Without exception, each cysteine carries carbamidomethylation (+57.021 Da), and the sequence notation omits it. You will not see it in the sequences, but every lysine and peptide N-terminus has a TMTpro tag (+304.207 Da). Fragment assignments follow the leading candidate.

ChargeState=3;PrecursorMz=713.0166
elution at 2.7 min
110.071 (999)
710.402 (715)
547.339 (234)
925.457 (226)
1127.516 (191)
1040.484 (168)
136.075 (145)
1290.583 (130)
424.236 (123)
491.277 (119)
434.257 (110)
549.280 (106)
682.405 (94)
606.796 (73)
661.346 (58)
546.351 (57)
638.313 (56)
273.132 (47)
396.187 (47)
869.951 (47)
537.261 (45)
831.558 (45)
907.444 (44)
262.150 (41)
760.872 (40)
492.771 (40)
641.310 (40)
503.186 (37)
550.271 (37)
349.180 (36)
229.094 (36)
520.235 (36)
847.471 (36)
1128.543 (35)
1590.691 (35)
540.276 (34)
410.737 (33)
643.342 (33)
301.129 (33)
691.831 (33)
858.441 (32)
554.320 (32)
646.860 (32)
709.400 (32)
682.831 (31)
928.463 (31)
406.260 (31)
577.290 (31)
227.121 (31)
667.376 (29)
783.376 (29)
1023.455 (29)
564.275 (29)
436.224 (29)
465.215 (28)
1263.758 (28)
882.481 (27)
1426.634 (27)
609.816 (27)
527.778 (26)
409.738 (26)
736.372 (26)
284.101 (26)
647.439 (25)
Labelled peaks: 262.150 [y2] | 349.180 [y3] | 537.261 [y5] | 638.313 [y6] | 925.457 [y9] | 1040.484 [y10] | 1127.516 [y11] | 1290.583 [y12] | 1590.691 [y14] | 434.257 [b1] | 547.339 [b2] | 710.402 [b3] | 847.471 [b4] | 424.236 [b4^2] | 549.280 [b6^2] | 606.796 [b7^2] | 520.235 [y5-NH3] | 907.444 [y9-H2O] | 1023.455 [y10-NH3] | 540.276 [b6-H2O^2] | 641.310 [b8-H2O^2] | 691.831 [b9-H2O^2] | 406.260 [a1] | 682.405 [a3] | 273.132 [internal-YH-CO] | 301.129 [internal-YH] | 503.186 [internal-HYSD] | 110.071 [imm. H] | 136.075 [imm. Y]
Match: ELYHYSDSTVTSTSSR
Assignment confidence: 99%
Alternative assignments: nothing close
Formula: C85[13C]7H142N22[15N]2O34; Calculated mass: 2136.0296 Da; Precursor error: -0.8 ppm; Matched intensity: 76%; Backbone bonds with an ion: 11 of 15; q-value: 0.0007; Measured neutral mass: 2136.028 Da

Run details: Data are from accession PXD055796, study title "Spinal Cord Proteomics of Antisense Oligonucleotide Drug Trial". The biological material was derived from Homo sapiens. Experimental condition: run type: fraction series; material: spinal cord tissue; extract: high-pH reversed-phase peptide fraction; fraction: 56. Proteins were digested with trypsin. Note that the data were acquired on Orbitrap Astral with HCD fragmentation.